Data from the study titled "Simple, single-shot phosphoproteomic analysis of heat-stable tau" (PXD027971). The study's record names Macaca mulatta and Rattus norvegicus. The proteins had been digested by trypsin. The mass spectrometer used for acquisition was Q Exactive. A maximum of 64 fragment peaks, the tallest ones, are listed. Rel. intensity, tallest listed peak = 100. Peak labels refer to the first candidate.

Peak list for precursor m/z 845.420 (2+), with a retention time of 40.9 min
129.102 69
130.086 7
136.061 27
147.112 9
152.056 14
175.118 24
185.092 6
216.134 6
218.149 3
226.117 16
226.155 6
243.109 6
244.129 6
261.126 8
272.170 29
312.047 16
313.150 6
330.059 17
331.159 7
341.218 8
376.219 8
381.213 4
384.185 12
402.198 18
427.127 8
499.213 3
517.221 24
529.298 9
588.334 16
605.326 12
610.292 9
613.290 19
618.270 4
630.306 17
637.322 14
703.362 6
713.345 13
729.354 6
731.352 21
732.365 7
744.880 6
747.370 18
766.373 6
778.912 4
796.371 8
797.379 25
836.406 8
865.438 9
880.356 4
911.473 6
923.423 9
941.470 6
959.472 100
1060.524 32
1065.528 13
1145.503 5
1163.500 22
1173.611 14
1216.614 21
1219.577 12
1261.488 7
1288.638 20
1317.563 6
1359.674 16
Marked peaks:
y1 +K 147.112
y2 +A 218.149
y4 +GT 376.219
y6 +TQ 605.326
y9 +PQE 959.472
y10 +T 1060.524
y11 +L 1173.611
y12 +D 1288.638
y13 +A 1359.674
b3 +SDK 331.159
b4 +A 402.198
b5 +D 517.221
b6 +L 630.306
b7 +T 731.352
y1-18 129.102
y1-17 130.086
y9-18 941.470
b3-18 313.150
b4-18 384.185
b5-18 499.213
b6-17 613.290
b7-18 713.345
a7 703.362
parent-18^2 836.406
int. DK-28 216.134
int. PQ 226.117
int. DK 244.129
Best candidate: SDKADLTPQETQGTAK, 99%
Modified residues: none | Calculated mass: 1688.8217 Da | Share of listed intensity explained: 53% | From protein: Breast carcinoma-amplified sequence 1 homolog (Bcas1, Q3ZB98) | Protein positions: 323-338 | Taxon: Rattus norvegicus | Neutral mass: 1688.825 Da